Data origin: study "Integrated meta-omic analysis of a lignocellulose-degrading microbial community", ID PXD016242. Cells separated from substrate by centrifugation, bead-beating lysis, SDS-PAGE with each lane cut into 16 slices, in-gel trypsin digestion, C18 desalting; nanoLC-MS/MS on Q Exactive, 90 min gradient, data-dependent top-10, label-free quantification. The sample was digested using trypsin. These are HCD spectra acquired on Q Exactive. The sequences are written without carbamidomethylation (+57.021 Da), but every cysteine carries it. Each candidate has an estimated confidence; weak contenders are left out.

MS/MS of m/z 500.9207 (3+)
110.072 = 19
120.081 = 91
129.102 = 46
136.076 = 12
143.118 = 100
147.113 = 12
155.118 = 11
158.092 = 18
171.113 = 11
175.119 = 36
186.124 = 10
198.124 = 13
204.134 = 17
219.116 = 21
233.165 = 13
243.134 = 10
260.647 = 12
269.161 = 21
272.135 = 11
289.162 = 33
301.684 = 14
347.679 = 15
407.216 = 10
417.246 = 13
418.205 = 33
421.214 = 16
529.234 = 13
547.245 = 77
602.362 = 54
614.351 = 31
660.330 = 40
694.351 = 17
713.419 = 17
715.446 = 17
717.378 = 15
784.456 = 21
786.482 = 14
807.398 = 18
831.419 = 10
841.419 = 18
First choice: KEHGIEFLEENR (99%)
Mods: none | Elemental formula: C65H101N19O22 | Precursor error: +2.3 ppm | Share of listed intensity explained: 59% | Backbone bonds with an ion: 6 of 11 | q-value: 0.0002 | Protein: Asparagine--tRNA ligase (asnS, B5Y849) | Protein positions: 105-116 | Order taken from the database: K1-E6
Peaks accounted for: 110.072 Imm-H, 120.081 Imm-F, 143.118 int GI-CO, 158.092 y1-NH3, 171.113 int GI, 175.119 y1, 243.134 int IE, 272.135 y2-NH3, 289.162 y2, 347.679 b6^2+, 418.205 y3, 421.214 b7^2+, 529.234 y4-H2O, 547.245 y4, 660.330 y5, 694.351 b6, 807.398 y6, 841.419 b7